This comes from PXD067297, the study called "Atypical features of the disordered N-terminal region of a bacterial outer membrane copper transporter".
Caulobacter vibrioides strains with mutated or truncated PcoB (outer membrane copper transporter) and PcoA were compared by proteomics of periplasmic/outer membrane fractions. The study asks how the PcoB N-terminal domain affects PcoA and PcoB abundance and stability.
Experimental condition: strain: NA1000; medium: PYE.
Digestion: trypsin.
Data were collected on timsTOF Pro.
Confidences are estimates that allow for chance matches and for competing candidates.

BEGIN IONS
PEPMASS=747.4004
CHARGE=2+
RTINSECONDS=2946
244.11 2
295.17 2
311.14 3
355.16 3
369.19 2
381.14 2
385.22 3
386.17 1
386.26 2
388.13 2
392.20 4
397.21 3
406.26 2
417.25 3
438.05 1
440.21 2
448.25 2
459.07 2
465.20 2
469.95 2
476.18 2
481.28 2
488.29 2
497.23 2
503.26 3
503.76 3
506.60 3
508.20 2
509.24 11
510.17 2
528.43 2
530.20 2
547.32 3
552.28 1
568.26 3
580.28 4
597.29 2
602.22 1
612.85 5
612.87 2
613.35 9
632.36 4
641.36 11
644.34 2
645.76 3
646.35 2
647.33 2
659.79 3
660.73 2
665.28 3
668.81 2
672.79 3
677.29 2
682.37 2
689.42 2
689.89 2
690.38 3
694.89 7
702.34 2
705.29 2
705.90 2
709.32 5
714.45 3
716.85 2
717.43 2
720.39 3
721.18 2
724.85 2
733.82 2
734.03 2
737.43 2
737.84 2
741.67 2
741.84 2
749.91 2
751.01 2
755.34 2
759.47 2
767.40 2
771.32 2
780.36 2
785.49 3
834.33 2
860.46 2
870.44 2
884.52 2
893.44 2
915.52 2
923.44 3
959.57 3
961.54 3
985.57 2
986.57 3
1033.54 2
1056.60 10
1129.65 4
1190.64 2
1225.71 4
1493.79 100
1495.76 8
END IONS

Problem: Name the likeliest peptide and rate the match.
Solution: DPGPAAAEAILALER
P(correct): 99%

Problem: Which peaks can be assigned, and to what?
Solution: precursor+ (1493.79), y(13)++ (641.36), b(6)+ (509.24), y(10)+ (1056.60), y(12)++ (612.85), b(8)+ (709.32), y(13)-H2O++ (632.36), b(7)+ (580.28), y(3)+ (417.25), y(7)+ (785.49), y(6)+ (714.45), y(9)+ (985.57), b(13)+ (1190.64), y(4)+ (488.29), b(9)+ (780.36), b(10)+ (893.44), y(14)++ (689.89), a(7)+ (552.28)

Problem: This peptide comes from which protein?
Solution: N-carbamoyl-L-amino acid hydrolase (CCNA_02686, A0A0H3CAG9), residues 241 to 255.